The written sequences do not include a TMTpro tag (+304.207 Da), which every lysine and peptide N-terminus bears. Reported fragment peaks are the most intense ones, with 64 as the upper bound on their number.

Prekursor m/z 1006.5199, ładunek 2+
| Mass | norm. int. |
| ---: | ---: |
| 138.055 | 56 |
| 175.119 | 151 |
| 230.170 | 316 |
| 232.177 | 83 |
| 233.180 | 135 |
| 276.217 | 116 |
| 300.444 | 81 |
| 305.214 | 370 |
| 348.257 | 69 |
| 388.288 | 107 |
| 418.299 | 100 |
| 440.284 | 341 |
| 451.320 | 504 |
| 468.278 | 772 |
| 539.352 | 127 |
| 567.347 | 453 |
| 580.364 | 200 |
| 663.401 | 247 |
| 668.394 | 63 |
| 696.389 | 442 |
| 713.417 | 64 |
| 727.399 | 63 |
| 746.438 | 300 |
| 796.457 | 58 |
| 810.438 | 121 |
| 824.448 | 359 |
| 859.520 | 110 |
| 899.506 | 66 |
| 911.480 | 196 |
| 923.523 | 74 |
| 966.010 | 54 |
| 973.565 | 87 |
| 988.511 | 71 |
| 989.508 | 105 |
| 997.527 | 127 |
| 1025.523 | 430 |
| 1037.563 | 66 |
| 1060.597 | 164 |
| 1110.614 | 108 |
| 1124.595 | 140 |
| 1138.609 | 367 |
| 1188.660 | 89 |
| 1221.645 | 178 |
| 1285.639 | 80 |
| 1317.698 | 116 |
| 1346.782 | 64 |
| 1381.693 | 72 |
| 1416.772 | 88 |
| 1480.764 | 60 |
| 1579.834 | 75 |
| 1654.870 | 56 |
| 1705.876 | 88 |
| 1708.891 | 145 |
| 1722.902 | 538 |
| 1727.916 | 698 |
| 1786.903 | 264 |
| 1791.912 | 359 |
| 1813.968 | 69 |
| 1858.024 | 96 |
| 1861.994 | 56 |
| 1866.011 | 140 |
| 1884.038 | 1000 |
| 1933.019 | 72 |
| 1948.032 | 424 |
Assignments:
451.32 → y1 +K
580.36 → y2 +E
727.40 → y3 +M(ox)
468.28 → b1 +Y
567.35 → b2 +V
696.39 → b3 +E
824.45 → b4 +Q
911.48 → b5 +S
1025.52 → b6 +N
1138.61 → b7 +L
1285.64 → b8 +M(ox)
663.40 → y3-CH4SO
810.44 → y4-CH4SO
923.52 → y5-CH4SO
1037.56 → y6-CH4SO
1124.60 → y7-CH4SO
1381.69 → y9-CH4SO
1480.76 → y10-CH4SO
1221.65 → b8-CH4SO
440.28 → a1
539.35 → a2
668.39 → a3
796.46 → a4
997.53 → a6
1110.61 → a7
305.21 → intact tag
Rank 1: YVEQSNLM(ox)M(ox)EK, 99%
Calculated mass: 2011.0251 Da
Explained intensity: 47%
Protein's organism: Homo sapiens

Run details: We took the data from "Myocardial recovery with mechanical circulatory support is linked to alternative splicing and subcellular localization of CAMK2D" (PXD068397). Source species: Homo sapiens. Proteins were cut into peptides with trypsin. The mass spectrometer was Q Exactive HF-X. Multiply charged fragments may be listed at their singly charged m/z, since the data were charge-deconvoluted.